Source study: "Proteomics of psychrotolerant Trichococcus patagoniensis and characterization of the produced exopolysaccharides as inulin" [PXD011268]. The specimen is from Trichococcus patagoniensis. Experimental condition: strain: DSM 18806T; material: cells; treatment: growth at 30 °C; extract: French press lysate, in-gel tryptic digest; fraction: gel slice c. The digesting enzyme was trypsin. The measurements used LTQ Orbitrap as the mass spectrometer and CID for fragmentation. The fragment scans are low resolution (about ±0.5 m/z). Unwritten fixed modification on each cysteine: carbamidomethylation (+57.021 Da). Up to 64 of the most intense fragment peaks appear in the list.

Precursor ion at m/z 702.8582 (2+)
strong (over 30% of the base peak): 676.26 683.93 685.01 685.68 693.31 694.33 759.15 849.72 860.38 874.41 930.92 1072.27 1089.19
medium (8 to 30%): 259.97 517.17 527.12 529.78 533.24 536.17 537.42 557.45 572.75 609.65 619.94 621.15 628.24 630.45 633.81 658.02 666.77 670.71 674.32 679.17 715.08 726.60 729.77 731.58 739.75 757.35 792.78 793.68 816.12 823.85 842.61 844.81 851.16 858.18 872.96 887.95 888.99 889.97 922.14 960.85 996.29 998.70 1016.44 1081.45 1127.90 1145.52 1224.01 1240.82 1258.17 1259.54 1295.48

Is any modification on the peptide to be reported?
No modifications to list.

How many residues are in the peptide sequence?
It contains 11 residues.

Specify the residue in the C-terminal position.
Residue: lysine (K).

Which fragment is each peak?
259.97: y2
517.17: y4
630.45: y5
759.15: y6
860.38: y7
1089.19: y9
1016.44: b8
1145.52: b9
527.12: b4-H2O
628.24: b5-H2O
757.35: b6-H2O

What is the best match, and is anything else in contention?
1. WEQTTELQELK, probability 99%